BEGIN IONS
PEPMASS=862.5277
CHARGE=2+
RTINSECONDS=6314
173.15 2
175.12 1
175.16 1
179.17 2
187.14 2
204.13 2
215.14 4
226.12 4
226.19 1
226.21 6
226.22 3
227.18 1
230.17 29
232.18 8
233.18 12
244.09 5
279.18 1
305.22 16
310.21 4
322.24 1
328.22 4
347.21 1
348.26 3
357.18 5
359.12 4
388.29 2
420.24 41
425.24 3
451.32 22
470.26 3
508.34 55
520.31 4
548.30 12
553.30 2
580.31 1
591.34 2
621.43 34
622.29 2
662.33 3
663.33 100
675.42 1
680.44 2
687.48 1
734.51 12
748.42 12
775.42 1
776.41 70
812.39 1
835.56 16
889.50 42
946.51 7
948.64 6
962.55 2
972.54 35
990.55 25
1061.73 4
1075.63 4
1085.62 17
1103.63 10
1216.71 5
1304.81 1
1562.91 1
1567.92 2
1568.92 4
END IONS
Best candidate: (tmtpro)-DQDLITIIGK(tmtpro), probability 99%
Modified residues: a TMTpro tag on the N-terminus and a TMTpro tag on K10
Calculated mass: 1723.0377 Da
Mass error: +1.8 ppm
Intensity explained: 83%
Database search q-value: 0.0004
Source protein: Vigilin (Hdlbp, Q9Z1A6)
Organism: Rattus norvegicus
Order not shown by the fragments: none
Marked peaks: {"int(IT-CO)": 187.14, "int(IT)": 215.14, "int(LI)": 227.18, "int(QD)": 244.09, "intact tag": 305.22, "int(LIT-H2O)": 310.21, "int(LIT)": 328.22, "int(QDL)": 357.18, "b1": 420.24, "y1": 451.32, "int(QDLI)": 470.26, "y2": 508.34, "a2": 520.31, "b2": 548.30, "y3": 621.43, "b3": 663.33, "y4": 734.51, "a4": 748.42, "b4": 776.41, "y5": 835.56, "b5": 889.50, "y6": 948.64, "a6": 962.55, "b6-H2O": 972.54, "b6": 990.55, "y7": 1061.73, "a7": 1075.63, "b7-H2O": 1085.62, "b7": 1103.63, "b8": 1216.71, "y9": 1304.81}

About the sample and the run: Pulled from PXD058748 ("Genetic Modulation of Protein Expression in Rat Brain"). The sample was prepared from Rattus norvegicus. Experimental condition: material: whole brain. The peptides come from proteins digested with trypsin. Instrument: Orbitrap Fusion; fragmentation: HCD.